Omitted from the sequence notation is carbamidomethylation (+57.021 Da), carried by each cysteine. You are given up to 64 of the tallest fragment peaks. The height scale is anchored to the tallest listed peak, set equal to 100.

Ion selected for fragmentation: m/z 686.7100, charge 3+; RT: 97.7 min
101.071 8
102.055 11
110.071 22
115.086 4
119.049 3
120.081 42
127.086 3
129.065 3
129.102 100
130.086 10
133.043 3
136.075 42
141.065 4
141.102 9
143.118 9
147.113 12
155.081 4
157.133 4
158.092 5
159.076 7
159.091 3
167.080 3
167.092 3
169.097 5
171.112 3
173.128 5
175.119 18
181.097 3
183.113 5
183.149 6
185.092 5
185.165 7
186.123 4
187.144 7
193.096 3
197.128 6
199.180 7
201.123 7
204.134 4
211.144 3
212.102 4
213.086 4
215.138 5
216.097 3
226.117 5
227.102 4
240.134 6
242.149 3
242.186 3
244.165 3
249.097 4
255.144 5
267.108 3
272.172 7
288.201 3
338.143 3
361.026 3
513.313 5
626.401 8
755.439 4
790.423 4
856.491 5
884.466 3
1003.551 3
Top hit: YKVERNPPAFTELQLPR, probability 98%
Precursor mass error: +1.1 ppm
Intensity explained: 32%
Species: Homo sapiens
Measured neutral mass: 2057.108 Da
Ion assignments: 136.075 is imm. Y, 120.081 is imm. F, 175.119 is y1+, 102.055 is imm. E, 101.071 is imm. Q, 626.401 is y5+, 272.172 is y2+, 255.144 is y2-NH3+, 513.313 is y4+, 158.092 is y1-NH3+, 856.491 is y7+, 790.423 is b6+, 755.439 is y6+, 1003.551 is y8+

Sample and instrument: Organism of origin: Homo sapiens. Sample conditions: strain: HUVEC (primary human umbilical vein endothelial cells); material: endothelial cells; extract: cytoplasmic protein fraction; treatment: untreated control; method: Q Exactive, data-dependent acquisition, label-free. Digestion of the proteins employed trypsin. Fragmentation was carried out by HCD.